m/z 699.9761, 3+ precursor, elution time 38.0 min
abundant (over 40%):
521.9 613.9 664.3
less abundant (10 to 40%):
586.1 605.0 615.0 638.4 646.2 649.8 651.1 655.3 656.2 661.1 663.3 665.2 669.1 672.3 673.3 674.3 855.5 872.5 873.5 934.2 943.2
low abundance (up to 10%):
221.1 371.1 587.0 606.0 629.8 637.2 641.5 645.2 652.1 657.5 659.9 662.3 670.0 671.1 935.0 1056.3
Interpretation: NVSAGTQDVPSPPSDY[Phospho]VER, 90%
Precursor mass error: +0.6 ppm; Intensity explained: 39%; Cleavages seen: 5 of 18; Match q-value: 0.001; Protein: Occludin (OCLN, Q16625); Neutral mass: 2096.906 Da; Stretches of unproven order: N1-V2, S3-D8, P10-S11, P12-D15, Y16-R19
Annotated peaks:
613.9: y10++
521.9: y8++
663.3: y11++
872.5: b9
943.2: y17++
646.2: y4
605.0: y10-H2O++
873.5: b9 isotope
1056.3: b11

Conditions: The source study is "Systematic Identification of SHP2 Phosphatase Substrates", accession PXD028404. Sample from Homo sapiens. Recorded for this sample: strain: HEK293 SHP2 knockout; material: cells; genotype: SHP2 C459S/D425A substrate-trapping mutant; treatment: EGF; extract: global, PT66 phosphotyrosine antibody and PolyMAC enrichment. For digestion, trypsin was used. Recorded with CID fragmentation (instrument: LTQ Orbitrap Velos). Fragment masses are of low resolution, good to about 0.5 m/z.